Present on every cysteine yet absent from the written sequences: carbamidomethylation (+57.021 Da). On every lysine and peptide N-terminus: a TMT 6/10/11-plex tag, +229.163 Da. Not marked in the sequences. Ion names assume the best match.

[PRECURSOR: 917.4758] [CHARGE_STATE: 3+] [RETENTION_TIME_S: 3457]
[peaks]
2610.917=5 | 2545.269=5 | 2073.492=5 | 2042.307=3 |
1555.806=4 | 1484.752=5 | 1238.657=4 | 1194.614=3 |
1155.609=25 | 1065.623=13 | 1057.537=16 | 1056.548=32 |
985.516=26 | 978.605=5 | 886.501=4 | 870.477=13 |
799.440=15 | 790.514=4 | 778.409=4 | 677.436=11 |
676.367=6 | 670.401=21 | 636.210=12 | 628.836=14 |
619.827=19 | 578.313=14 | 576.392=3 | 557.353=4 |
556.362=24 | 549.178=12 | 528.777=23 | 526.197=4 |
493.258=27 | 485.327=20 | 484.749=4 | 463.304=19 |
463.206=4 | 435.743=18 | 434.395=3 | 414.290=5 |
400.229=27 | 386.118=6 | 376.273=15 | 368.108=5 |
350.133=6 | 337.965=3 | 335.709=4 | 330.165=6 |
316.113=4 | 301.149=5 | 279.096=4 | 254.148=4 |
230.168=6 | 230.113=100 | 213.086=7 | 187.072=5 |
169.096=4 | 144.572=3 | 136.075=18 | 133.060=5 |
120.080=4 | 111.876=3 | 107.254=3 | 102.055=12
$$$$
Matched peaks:
133.060  y1 +N
230.113  y2 +P
301.149  y3 +A
414.290  b2 +AI
485.327  b3 +A
556.362  b4 +A
670.401  b5 +N
799.440  b6 +E
870.477  b7 +A
985.516  b8 +D
1056.548  b9 +A
1155.609  b10 +V
1484.752  b13 +TLD
1555.806  b14 +A
213.086  y2-NH3
1238.657  b11-H2O
169.096  AP internal
187.072  AD internal
279.096  YD internal
316.113  EAD internal
330.165  TLD internal
350.133  YDA internal
102.055  immonium E
136.075  immonium Y
230.168  cleaved tag
Leading candidate: AIAANEADAVTLDAGLVYDAYLAPN, very strong, 99%
PTMs: only the fixed ones; Formula: C120[13C]4H193N28[15N]O41; Calculated monoisotopic mass: 2749.4013 Da; Error: +1.5 ppm; Intensity explained: 52%; Bonds covered: 14 of 24; Precursor neutral mass: 2749.406 Da; Specificity: one end was not made by the enzyme; Order not shown by the fragments: A1-I2, T11-D13, G15-L22

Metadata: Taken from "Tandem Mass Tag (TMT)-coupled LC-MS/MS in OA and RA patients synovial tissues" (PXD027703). Species sampled: Homo sapiens. Experimental condition: run type: fraction series; material: synovial tissue; mixed groups: rheumatoid arthritis pools and osteoarthritis pools; extract: high pH reversed-phase peptide fraction. Peptides were produced with trypsin as the protease. MS instrument: Q Exactive | fragmentation: HCD.